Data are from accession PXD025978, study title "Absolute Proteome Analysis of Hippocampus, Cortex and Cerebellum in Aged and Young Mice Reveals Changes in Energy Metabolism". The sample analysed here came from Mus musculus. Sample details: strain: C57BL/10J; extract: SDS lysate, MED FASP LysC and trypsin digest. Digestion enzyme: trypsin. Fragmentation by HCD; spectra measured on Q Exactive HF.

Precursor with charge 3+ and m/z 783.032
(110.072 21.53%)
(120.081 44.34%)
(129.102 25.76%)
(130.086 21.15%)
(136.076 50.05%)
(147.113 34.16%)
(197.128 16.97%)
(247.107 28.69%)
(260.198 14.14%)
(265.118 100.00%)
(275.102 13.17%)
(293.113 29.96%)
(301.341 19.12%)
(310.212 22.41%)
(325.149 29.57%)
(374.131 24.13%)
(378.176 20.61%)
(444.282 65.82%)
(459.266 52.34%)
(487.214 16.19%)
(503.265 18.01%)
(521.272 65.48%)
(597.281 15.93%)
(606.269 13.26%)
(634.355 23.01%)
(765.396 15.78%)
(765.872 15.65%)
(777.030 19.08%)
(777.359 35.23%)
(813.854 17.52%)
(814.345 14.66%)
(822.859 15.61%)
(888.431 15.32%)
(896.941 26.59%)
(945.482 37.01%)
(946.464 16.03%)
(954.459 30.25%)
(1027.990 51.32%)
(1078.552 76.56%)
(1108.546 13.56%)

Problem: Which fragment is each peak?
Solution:
265.118  a2
444.282  y4
1027.990  y17^2
136.076  immonium Y
120.081  immonium F
945.482  y9
777.359  p-NH3^3
147.113  y1
954.459  y16^2
293.113  b2
896.941  y15^2
129.102  y1-H2O
110.072  immonium H
130.086  y1-NH3
777.030  p-H2O^3
813.854  b13-H2O^2
765.872  y13^2
822.859  b13^2
888.431  y15-NH3^2
814.345  b13-NH3^2
260.198  y2
1108.546  y10
275.102  b2-H2O

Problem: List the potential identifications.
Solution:
  EYFDYVREHYGNAMQPSIK - almost certain

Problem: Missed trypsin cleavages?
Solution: n = 1; after R7.

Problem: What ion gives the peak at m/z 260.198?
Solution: mz=260.198; ion=y2; description=the last 2 residues (IK), charge 1+

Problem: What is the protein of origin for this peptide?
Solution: Phytanoyl-CoA hydroxylase-interacting protein-like (Phyhipl, Q8BGT8), residues 192 to 210.